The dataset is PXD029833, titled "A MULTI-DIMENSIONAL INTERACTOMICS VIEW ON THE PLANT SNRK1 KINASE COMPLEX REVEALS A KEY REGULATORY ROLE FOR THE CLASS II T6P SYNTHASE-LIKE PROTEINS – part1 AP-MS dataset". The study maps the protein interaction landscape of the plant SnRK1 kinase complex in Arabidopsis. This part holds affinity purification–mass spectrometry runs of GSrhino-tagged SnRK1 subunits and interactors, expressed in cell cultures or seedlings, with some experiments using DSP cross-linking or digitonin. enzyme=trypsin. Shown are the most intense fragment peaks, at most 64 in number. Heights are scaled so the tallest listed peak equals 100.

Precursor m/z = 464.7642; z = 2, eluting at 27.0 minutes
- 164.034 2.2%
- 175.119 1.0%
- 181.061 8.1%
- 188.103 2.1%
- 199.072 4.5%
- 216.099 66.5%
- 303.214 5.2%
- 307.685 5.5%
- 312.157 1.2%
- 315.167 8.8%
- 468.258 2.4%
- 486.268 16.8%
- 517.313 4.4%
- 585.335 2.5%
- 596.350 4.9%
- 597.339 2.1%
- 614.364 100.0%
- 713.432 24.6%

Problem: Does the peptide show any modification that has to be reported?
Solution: None to report.

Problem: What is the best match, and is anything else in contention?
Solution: SQVPVDRK [0.99]

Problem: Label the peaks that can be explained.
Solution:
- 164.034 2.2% [unknown]
- 175.119 1.0% [unknown]
- 181.061 8.1% [unknown]
- 188.103 2.1% [a2]
- 199.072 4.5% [b2-NH3]
- 216.099 66.5% [b2]
- 303.214 5.2% [y2]
- 307.685 5.5% [y5^2]
- 312.157 1.2% [int. PVD]
- 315.167 8.8% [b3]
- 468.258 2.4% [int. PVDR]
- 486.268 16.8% [unknown]
- 517.313 4.4% [y4]
- 585.335 2.5% [unknown]
- 596.350 4.9% [y5-H2O]
- 597.339 2.1% [y5-NH3]
- 614.364 100.0% [y5]
- 713.432 24.6% [y6]

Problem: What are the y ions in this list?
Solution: y2, y4, y5 and y6.

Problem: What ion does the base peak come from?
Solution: m/z 614.364 represents y5, namely the last 5 residues (PVDRK), charge 1+.

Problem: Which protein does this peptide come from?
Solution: SNF1-related protein kinase catalytic subunit alpha KIN11 (KIN11, P92958), residues 385 to 392; the same sequence is also encoded elsewhere (other genes: 1).

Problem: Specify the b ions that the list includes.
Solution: b2 and b3.